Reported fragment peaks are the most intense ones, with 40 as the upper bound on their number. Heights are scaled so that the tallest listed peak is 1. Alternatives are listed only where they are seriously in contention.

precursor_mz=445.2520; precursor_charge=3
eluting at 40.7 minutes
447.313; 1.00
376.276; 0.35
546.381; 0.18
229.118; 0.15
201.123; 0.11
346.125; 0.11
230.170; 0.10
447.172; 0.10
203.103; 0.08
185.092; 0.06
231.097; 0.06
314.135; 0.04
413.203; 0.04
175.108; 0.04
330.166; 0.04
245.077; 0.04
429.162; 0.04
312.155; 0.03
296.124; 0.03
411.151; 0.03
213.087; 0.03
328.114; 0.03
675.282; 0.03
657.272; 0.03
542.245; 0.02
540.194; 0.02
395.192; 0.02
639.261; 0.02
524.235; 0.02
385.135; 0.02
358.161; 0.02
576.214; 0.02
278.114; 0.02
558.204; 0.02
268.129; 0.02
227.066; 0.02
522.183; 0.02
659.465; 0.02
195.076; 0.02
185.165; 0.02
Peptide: VETTEDLVAK(+229.16) (99%)
Mods: a TMT 6/10/11-plex tag on K10
Calculated monoisotopic mass: 1332.7340 Da
Bonds covered: 6 of 9
Source protein: Electron transfer flavoprotein subunit beta (Etfb, Q9DCW4)
Neutral mass: 1332.734 Da
Order taken from the database: V1-E2, T4-D6
Matched peaks:
  175.108 int TT-CO
  185.092 int TT-H2O
  201.123 a2
  203.103 int TT
  213.087 int ET-H2O
  227.066 int ED-H2O
  229.118 b2
  230.170 cleaved tag
  231.097 int ET
  245.077 int ED
  312.155 b3-H2O
  328.114 int TED-H2O
  330.166 b3
  346.125 int TED
  358.161 int EDL
  376.276 y1
  413.203 b4-H2O
  447.172 int TTED
  447.313 y2
  542.245 b5-H2O
  546.381 y3
  657.272 b6-H2O
  659.465 y4
  675.282 b6

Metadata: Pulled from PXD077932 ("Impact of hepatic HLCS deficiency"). Organism(s): Mus musculus. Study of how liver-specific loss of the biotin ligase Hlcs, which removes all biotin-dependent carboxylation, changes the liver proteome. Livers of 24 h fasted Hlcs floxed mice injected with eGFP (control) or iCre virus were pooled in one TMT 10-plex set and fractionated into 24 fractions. Conditions of this sample: run type: fraction series; material: liver; genotype: Hlcs floxed; time: 24 h fasted; tmt mix: eGFP-injected control and iCre-injected Hlcs liver knockout; fraction: 4. Protease used: trypsin. Fragment spectra were generated by HCD and measured on Orbitrap Fusion Lumos.